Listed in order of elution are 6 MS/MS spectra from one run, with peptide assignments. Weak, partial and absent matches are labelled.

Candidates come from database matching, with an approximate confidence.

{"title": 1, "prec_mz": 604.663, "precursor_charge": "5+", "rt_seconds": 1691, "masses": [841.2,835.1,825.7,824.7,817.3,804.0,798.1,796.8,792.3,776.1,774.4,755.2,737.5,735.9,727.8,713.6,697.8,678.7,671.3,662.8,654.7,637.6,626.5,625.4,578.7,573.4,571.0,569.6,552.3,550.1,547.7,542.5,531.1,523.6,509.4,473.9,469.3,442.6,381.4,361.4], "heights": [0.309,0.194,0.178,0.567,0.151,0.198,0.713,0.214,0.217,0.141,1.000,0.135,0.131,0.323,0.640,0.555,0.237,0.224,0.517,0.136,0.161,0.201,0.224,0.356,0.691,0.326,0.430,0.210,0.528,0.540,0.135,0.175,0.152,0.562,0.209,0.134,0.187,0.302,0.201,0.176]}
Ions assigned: y3 +SVR (361.4); y8++ (473.9); y9++ +H(cam) (571.0); y11++ +IA (662.8); y13++ +PE (776.1); y14++ +P (824.7); y14+++ (550.1); y17+++ +C(cam)PK (678.7); y20+++ +DDG (774.4); y21+++ +A (798.1)
Putative peptide: LPEC(cam)EADDGC(cam)PKPPEIAH(cam)GYVEHSVR
Chance of being right: 35%
Could also be: LPEC(cam)EADDGC(cam)PKPPEIAHGYVEH(cam)SVR, 25%; LPEC(cam)EADDGC(cam)PKPPEIAHGYVE(cam)HSVR, 10%
Same sequence; the site is what is uncertain.

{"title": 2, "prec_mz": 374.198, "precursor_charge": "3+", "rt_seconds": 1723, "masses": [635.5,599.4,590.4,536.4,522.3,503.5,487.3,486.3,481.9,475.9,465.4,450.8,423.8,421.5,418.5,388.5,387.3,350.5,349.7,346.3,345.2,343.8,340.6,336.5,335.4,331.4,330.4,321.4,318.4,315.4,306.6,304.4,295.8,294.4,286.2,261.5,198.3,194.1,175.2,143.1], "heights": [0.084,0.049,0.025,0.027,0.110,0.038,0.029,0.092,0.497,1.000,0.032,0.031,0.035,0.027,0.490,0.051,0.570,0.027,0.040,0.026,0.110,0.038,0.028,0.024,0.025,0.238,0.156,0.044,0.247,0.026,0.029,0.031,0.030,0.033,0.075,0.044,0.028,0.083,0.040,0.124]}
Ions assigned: y1 +R (175.2); y3 +PD (387.3); y3++ (194.1); y4 +V (486.3); y5 +L (599.4); y7++ +VH (418.5); y8++ +D (475.9); b2 +(cam)-ID (286.2); b4 +VH (522.3); b5 +L (635.5); b5++ (318.4); a1 (143.1); y3 isotope (388.5); y4 isotope (487.3)
Putative peptide: (cam)-IDVHLVPDR
Chance of being right: 75%

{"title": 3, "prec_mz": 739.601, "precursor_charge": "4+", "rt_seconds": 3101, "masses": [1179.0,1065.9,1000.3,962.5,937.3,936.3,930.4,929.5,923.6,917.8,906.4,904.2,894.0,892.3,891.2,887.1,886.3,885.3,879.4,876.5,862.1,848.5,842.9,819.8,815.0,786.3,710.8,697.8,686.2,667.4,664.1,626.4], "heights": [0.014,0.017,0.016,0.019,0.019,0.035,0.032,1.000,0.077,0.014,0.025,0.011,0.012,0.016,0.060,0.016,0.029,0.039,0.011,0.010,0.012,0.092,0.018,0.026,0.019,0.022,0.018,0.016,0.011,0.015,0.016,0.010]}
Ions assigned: y17++ (936.3); y23+++ (848.5); y24+++ +Q (891.2); y25+++ or a9 (929.5)
Putative peptide: AVDQSVLLMKPDAELSASSVYNLLPEK, carrying a calcium ion in place of two protons (+37.947 Da) at an undetermined site
Chance of being right: 90%

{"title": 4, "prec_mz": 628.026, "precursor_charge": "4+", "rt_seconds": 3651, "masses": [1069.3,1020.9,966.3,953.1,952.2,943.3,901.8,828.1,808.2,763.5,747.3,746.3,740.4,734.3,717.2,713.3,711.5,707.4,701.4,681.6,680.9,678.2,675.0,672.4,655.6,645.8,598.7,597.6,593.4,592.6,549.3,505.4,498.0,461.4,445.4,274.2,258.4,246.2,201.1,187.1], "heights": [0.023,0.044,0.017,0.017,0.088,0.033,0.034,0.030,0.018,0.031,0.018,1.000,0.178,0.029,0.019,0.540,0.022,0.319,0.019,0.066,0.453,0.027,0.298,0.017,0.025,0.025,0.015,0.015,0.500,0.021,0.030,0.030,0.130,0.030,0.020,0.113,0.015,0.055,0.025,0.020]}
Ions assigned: y19++ (1069.3); b2 +SW (274.2); a2 (246.2)
Putative peptide: SWVPHTFESELSDPVELLVAES, carrying a calcium ion in place of two protons (+37.947 Da) at an undetermined site
Chance of being right: 40%

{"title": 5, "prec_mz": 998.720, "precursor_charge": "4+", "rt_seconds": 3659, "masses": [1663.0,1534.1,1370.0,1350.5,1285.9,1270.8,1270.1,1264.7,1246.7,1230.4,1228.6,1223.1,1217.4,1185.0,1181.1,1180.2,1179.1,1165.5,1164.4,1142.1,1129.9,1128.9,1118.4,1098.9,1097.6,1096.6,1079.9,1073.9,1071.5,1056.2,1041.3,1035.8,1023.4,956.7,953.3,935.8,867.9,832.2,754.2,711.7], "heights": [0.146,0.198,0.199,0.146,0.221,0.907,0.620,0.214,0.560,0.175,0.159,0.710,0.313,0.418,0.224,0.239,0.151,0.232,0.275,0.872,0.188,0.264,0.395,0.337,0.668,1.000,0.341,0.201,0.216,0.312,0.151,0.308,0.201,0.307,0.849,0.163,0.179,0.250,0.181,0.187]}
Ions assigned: no assignments
Putative peptide: unidentified

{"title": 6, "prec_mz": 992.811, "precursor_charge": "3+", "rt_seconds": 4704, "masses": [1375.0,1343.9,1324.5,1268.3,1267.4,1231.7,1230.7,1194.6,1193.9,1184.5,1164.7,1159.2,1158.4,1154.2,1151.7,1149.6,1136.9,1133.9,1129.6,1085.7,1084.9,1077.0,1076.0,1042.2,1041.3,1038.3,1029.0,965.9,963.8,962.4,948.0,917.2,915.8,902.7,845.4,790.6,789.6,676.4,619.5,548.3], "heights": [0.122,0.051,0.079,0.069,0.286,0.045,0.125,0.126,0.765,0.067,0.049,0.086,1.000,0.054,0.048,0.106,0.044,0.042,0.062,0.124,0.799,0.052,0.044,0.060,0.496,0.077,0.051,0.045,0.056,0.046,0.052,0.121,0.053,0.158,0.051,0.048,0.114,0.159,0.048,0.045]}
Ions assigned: no assignments
Putative peptide: unidentified

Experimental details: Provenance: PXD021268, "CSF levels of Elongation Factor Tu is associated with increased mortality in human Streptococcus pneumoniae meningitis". Origin (species): Homo sapiens. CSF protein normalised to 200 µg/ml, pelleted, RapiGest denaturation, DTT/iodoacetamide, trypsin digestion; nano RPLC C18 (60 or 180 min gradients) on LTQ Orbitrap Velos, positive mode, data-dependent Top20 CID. Experimental condition: material: cerebrospinal fluid; clinical group: pneumococcal meningitis; time: hospital admission, before antibiotics. The peptides result from digestion with trypsin. Fragmentation = CID. The fragment scans are low resolution (about ±0.5 m/z).